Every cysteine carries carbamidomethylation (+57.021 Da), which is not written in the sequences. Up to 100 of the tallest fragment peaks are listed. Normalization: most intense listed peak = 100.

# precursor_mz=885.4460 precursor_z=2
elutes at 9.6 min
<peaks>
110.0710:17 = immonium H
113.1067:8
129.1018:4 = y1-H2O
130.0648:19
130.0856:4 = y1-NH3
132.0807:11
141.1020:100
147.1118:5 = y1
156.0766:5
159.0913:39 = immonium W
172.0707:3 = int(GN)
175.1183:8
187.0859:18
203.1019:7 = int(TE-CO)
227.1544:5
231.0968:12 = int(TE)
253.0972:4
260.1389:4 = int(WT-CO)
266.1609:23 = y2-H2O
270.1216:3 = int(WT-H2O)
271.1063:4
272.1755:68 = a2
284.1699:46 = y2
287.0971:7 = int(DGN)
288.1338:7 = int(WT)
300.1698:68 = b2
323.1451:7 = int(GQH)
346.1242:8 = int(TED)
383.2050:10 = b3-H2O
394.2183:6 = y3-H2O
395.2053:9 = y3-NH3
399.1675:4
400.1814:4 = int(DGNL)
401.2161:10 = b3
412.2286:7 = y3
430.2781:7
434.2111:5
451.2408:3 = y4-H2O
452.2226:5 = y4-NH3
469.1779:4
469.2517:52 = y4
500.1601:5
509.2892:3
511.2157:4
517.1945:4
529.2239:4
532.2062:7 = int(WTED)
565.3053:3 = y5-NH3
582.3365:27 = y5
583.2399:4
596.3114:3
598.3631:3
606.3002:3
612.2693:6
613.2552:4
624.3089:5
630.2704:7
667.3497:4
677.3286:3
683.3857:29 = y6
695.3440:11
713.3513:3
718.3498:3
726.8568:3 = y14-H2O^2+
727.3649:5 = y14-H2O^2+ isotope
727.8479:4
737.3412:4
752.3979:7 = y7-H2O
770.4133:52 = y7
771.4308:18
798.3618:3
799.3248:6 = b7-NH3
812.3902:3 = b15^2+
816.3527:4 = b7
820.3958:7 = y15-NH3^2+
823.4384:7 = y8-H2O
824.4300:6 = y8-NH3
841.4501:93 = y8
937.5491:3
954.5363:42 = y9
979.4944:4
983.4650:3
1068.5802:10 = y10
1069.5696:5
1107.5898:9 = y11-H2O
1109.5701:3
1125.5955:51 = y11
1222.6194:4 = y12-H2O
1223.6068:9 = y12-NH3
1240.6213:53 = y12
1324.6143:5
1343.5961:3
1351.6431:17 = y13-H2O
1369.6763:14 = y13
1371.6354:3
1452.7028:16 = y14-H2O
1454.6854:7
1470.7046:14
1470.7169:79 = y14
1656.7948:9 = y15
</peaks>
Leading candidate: IWTEDGNLASTLGQHK
Confidence in the match: firm, 99%
Modified residues: none; Elemental formula: C77H120N22O26; Theoretical neutral mass: 1768.8744 Da; Error: +1.7 ppm; Observed mass: 1768.877 Da

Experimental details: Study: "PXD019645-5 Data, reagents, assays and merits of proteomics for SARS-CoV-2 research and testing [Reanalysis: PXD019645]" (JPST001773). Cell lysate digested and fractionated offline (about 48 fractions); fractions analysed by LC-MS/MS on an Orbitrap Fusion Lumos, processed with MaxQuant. The digestion used trypsin. The data come from Orbitrap Fusion Lumos.